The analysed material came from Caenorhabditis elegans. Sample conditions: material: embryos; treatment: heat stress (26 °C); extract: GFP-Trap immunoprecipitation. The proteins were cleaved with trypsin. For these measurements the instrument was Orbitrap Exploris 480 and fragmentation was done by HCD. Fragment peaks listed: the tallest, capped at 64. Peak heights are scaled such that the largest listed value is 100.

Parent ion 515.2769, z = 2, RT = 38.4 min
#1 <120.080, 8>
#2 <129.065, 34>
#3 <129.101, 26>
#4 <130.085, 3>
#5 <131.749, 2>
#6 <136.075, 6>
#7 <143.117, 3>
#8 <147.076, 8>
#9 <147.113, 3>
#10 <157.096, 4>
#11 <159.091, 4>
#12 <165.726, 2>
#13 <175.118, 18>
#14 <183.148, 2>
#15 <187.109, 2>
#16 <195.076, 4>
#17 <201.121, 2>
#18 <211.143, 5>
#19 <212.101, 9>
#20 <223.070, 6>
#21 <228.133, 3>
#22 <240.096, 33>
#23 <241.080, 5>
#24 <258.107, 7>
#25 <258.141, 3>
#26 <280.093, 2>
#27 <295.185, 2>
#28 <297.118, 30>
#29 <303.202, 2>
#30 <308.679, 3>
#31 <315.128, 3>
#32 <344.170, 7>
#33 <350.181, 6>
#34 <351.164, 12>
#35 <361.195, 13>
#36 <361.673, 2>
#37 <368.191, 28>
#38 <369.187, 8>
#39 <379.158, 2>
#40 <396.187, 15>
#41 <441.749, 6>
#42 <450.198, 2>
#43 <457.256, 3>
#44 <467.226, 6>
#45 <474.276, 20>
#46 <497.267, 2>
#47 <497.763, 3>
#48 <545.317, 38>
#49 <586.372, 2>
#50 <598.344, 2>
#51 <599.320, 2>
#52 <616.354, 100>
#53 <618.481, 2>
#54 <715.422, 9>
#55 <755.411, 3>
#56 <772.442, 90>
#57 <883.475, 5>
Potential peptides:
- EQGVAALWR | secure
Monoisotopic mass: 1028.5403 Da
Precursor mass error: -1.0 ppm
Matched intensity: 71%
Bonds covered: 7 of 8
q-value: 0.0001
Neutral mass: 1028.539 Da
Residues whose order the peaks leave open: E1-Q2
Interpreted peaks: 175.12 -> y1 | 361.20 -> y2 | 474.28 -> y3 | 545.32 -> y4 | 616.35 -> y5 | 308.68 -> y5(2+) | 715.42 -> y6 | 772.44 -> y7 | 258.11 -> b2 | 315.13 -> b3 | 344.17 -> y2-NH3 | 457.26 -> y3-NH3 | 755.41 -> y7-NH3 | 883.48 -> y8-NH3 | 240.10 -> b2-H2O | 241.08 -> b2-NH3 | 297.12 -> b3-H2O | 396.19 -> b4-H2O | 467.23 -> b5-H2O | 129.10 -> internal-GV-CO | 157.10 -> internal-GV | 228.13 -> internal-GVA | 159.09 -> Imm-W